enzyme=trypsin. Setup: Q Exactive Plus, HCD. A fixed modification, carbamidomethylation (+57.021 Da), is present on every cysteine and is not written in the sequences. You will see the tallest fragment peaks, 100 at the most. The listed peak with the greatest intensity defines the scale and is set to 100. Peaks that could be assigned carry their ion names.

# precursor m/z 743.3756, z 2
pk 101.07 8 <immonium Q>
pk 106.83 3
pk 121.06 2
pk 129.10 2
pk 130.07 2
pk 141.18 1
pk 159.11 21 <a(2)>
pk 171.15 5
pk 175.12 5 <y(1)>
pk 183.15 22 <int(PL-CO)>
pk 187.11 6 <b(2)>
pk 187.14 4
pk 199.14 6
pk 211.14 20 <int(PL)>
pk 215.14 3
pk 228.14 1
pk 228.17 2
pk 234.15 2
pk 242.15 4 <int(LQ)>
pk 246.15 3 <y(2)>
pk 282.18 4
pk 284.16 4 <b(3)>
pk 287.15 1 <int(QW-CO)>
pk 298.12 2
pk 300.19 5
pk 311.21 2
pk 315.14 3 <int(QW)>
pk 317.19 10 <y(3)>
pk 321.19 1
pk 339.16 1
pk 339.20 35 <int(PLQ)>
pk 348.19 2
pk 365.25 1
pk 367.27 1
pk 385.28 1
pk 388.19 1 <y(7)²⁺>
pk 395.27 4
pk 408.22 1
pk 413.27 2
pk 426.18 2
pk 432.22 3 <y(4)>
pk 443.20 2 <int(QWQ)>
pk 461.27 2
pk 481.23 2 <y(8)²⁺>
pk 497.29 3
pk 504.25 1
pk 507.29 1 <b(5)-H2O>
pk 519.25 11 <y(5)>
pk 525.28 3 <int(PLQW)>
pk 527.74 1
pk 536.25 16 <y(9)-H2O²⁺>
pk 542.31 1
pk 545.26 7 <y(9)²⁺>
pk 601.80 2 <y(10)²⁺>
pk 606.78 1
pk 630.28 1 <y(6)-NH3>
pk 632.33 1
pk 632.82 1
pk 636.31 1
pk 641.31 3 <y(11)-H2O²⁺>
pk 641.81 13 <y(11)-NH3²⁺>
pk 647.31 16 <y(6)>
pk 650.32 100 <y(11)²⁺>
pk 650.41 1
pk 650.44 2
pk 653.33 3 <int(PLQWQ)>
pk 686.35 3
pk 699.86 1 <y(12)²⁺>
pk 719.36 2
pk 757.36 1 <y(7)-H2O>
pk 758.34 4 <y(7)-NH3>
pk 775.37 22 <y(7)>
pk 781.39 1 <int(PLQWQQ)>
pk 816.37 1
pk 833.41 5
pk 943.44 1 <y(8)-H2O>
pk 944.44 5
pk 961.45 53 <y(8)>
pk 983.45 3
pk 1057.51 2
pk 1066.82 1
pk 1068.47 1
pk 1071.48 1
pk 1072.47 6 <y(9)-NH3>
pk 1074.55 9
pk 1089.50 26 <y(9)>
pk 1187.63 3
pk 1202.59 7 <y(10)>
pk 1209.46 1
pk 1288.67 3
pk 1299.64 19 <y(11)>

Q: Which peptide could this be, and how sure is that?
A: SVPLQWQQSDAAR
Reliability: 99%
Competing matches: none found